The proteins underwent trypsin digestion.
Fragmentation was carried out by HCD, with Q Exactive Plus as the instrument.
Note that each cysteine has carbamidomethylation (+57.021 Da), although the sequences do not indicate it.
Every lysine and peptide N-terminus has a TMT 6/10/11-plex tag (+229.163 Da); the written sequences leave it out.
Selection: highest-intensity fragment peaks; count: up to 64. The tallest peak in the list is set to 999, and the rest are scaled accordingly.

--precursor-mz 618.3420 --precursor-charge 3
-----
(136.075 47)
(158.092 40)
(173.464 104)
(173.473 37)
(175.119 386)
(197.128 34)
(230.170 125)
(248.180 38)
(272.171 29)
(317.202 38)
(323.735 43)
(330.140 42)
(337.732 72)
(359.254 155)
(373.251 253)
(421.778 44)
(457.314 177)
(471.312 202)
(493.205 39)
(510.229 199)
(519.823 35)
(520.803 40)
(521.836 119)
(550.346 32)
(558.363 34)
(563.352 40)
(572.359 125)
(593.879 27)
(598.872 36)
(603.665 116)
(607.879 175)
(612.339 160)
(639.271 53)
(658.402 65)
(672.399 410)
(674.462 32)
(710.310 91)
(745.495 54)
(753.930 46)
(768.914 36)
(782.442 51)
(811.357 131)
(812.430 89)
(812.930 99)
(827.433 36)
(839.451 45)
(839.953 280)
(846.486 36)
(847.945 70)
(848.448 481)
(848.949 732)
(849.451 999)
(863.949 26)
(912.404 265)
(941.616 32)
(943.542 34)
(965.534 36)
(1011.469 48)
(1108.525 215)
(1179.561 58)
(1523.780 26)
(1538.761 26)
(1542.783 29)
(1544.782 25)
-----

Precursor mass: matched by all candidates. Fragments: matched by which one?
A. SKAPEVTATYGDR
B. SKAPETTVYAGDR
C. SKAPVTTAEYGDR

SKAPVTTAEYGDR, option C. Matched b and y fragment ions: 16 for A, 14 for B and 25 for C.

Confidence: near certain, 99%
Peak identities: 136.075 (imm(Y)), 158.092 (y1-NH3), 175.119 (y1), 197.128 (internal-PV), 230.170 (whole tag), 317.202 (b1), 330.140 (y3-NH3), 337.732 (b2^2), 373.251 (b3^2), 421.778 (b4^2), 471.312 (b5^2), 493.205 (y4-NH3), 510.229 (y4), 521.836 (b6^2), 563.352 (b7-H2O^2), 572.359 (b7^2), 598.872 (b8-H2O^2), 607.879 (b8^2), 612.339 (precursor-H2O^3), 639.271 (y5), 672.399 (b9^2), 674.462 (b2), 710.310 (y6), 745.495 (b3), 753.930 (b10^2), 768.914 (y12^2), 782.442 (b11^2), 811.357 (y7), 839.953 (b12^2), 912.404 (y8), 941.616 (b5), 1011.469 (y9), 1108.525 (y10), 1179.561 (y11)